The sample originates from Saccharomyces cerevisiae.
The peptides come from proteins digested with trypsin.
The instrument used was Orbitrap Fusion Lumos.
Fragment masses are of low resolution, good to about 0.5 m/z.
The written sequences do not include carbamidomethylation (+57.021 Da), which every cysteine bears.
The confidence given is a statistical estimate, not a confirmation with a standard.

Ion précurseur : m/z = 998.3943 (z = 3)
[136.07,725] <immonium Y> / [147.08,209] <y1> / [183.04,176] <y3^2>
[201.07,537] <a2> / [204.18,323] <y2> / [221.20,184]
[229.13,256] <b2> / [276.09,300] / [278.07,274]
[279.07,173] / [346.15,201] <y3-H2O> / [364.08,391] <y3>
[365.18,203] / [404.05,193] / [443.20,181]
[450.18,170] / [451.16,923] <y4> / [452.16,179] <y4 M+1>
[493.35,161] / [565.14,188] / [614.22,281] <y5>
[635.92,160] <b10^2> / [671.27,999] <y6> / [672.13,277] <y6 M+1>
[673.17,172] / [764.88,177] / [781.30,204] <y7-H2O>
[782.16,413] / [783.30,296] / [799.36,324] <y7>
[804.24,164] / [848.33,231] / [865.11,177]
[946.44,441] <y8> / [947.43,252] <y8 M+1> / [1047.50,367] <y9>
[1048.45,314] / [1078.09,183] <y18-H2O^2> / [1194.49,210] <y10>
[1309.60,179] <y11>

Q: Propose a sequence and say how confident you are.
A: EVYNSNNCECDQGNDFTFQGYSCGK
P(correct): 0.99

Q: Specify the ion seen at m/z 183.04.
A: You are looking at y3^2 at m/z 183.04, which corresponds to the last 3 residues (CGK), charge 2+.

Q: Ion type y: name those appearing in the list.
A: y1, y2, y3, y4, y5, y6, y7, y8, y9, y10 and y11.

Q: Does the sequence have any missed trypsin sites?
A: None present.